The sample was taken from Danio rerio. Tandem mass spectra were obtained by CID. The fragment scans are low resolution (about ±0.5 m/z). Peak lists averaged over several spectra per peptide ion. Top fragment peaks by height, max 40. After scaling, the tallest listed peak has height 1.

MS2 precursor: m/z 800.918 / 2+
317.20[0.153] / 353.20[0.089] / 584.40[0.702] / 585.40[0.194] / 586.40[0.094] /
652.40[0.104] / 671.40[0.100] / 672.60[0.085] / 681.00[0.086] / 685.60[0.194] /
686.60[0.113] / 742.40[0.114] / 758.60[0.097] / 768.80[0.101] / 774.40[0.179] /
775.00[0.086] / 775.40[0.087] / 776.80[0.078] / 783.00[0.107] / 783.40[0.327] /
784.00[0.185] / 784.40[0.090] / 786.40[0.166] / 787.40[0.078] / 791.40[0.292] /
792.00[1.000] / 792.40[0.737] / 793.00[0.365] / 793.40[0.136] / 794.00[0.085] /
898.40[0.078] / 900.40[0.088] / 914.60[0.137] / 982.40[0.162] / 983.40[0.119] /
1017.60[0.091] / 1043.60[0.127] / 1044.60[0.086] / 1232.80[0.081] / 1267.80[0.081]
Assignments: {"y3": 317.20, "y6": 584.40, "y8": 786.40, "y9": 914.60, "y10": 1043.60, "b9": 1017.60, "y13-H2O++": 671.40, "b3-NH3": 353.20, "b8-H2O": 898.40, "prec-H2O++": 792.00, "y6 M+1": 585.40, "y10 M+1": 1044.60}
Putative IDs:
1) QLQSTEQTTPAVAAR (probable, 90%)
Modified residues: none; Intensity explained: 40%; Cleavages seen: 5 of 14